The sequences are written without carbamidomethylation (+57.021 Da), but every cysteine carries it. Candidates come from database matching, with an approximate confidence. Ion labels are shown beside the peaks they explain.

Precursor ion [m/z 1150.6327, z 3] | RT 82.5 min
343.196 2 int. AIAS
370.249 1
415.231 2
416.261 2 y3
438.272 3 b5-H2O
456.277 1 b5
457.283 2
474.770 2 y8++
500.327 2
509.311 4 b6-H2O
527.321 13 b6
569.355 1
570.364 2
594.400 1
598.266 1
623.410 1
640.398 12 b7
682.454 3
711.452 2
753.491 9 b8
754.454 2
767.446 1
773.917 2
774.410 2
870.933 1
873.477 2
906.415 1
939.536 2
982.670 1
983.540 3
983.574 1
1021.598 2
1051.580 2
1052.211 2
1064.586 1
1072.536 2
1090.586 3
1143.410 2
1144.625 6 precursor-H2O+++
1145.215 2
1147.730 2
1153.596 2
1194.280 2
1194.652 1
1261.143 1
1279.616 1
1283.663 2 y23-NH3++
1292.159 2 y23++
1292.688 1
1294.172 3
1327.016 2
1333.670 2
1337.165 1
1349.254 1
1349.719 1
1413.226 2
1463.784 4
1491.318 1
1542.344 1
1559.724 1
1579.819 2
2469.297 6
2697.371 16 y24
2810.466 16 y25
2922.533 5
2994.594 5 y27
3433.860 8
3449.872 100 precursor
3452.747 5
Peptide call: LAIASALLNDPEILILDEPTNGLDPQGIHQIR 60%; alternatively none of these 40%
Measured neutral mass: 3448.876 Da

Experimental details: The biological material was derived from Flavobacterium johnsoniae. The sample: medium: CYE medium. The sample was digested using trypsin. Data acquired on timsTOF Pro.